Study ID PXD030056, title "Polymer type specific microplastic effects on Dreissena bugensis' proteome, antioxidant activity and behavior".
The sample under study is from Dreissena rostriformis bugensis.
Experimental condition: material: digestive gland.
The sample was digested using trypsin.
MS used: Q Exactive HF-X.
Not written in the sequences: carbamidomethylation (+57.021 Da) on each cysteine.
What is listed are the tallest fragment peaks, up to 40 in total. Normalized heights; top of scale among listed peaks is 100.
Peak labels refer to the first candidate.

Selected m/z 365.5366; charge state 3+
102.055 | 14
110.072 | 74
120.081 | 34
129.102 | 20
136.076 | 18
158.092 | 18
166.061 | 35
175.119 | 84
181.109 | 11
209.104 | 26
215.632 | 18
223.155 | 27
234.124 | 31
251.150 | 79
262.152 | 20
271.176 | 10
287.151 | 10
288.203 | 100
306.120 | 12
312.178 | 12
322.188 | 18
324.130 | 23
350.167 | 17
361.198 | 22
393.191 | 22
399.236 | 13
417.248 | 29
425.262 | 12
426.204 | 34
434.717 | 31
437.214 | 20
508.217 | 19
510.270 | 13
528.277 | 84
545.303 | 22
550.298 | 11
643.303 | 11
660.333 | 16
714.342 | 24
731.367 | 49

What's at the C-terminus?
R (arginine).

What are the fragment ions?
175.119 [y1 +R], 288.203 [y2 +I], 417.248 [y3 +E], 545.303 [y4 +Q], 660.333 [y5 +D], 731.367 [y6 +A], 434.717 [y7++ +H], 550.298 [b5], 158.092 [y1-NH3], 271.176 [y2-NH3], 399.236 [y3-H2O], 528.277 [y4-NH3], 643.303 [y5-NH3], 714.342 [y6-NH3], 426.204 [y7-NH3++], 181.109 [int(HA-CO)], 209.104 [int(HA)], 223.155 [int(LH-CO)], 251.150 [int(LH)], 322.188 [int(LHA)], 324.130 [int(HAD)], 437.214 [int(LHAD)], 102.055 [immonium E], 110.072 [immonium H]

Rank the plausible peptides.
1) LLHADQEIR, probability 0.99

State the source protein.
Major vault protein (DPMN_006608, A0A9D4MVN2, Dreissena polymorpha), residues 88 to 96; the same sequence is also encoded elsewhere (other genes: 1).

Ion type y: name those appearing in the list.
y1, y2, y3, y4, y5, y6 and y7.

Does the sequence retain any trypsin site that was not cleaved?
The peptide contains none.

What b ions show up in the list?
b5.